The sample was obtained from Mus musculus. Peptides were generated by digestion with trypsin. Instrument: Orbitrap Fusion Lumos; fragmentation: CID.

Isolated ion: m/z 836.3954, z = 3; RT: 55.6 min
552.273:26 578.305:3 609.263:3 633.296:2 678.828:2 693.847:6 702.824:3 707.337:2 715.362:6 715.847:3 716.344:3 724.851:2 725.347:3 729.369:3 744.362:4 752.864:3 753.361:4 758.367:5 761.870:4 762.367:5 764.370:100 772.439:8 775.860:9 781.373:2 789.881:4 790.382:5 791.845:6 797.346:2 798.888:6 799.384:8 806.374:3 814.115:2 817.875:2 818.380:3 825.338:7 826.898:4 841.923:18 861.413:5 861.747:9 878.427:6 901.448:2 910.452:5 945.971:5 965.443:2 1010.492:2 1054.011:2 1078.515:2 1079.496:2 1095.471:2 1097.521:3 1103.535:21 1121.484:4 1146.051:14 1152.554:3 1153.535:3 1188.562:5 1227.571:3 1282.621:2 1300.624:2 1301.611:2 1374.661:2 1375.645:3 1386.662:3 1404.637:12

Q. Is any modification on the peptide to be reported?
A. No, there is none to report.

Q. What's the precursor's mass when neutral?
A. A neutral mass of 2506.164 Da follows from (m/z − 1.00728) × 3.

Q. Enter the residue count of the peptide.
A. 22 residues long.

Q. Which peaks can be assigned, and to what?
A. 578.305 -> y4 | 715.362 -> y5 +H | 878.427 -> y6 +Y | 1103.535 -> y8 +PQ | 552.273 -> y8++ | 693.847 -> y11++ +PSV | 729.369 -> y12++ +A | 841.923 -> y14++ +PQ | 910.452 -> y15++ +H | 945.971 -> y16++ +A | 1010.492 -> y17++ +E | 1054.011 -> y18++ +S | 1097.521 -> y19++ +S | 1146.051 -> y20++ +P | 764.370 -> y20+++ | 825.338 -> b8 | 1121.484 -> b11 +PQA | 1404.637 -> b14 +PSV | 702.824 -> b14++ | 965.443 -> b18++ | 901.448 -> y15-H2O++ | 806.374 -> b16-H2O++ | 797.346 -> a8 | 609.263 -> internal-PSSEAH

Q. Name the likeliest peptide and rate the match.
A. TDPSSEAHPQAPSVPQYHFQQR - high